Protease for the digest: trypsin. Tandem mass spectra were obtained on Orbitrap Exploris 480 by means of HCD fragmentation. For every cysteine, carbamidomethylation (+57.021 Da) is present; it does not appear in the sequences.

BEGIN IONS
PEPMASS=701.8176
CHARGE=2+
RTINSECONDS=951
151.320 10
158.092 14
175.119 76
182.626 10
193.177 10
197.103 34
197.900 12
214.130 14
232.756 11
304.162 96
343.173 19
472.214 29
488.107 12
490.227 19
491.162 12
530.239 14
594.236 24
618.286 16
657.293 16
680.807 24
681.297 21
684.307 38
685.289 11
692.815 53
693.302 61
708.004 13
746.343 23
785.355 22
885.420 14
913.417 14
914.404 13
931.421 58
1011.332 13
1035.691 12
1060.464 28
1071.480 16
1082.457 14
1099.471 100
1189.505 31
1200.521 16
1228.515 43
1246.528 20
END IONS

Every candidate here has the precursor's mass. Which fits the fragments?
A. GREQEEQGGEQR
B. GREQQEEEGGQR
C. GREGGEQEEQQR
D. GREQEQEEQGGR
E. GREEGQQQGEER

E, namely GREEGQQQGEER. Matched b and y fragment ions: 7 for A, 6 for B, 6 for C, 6 for D and 16 for E.

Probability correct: 99%
Annotation:
| m/z | ion |
|---|---|
| 158.092 | y1-NH3 |
| 175.119 | y1 |
| 197.103 | b2-NH3 |
| 214.130 | b2 |
| 304.162 | y2 |
| 343.173 | b3 |
| 472.214 | b4 |
| 490.227 | y4 |
| 618.286 | y5 |
| 657.293 | b6 |
| 692.815 | precursor-H2O++ |
| 693.302 | precursor-NH3++ |
| 746.343 | y6 |
| 785.355 | b7 |
| 885.420 | a8 |
| 913.417 | b8 |
| 914.404 | y8-NH3 |
| 931.421 | y8 |
| 1060.464 | y9 |
| 1071.480 | a10 |
| 1082.457 | b10-NH3 |
| 1099.471 | b10 |
| 1189.505 | y10 |
| 1200.521 | a11 |
| 1228.515 | b11 |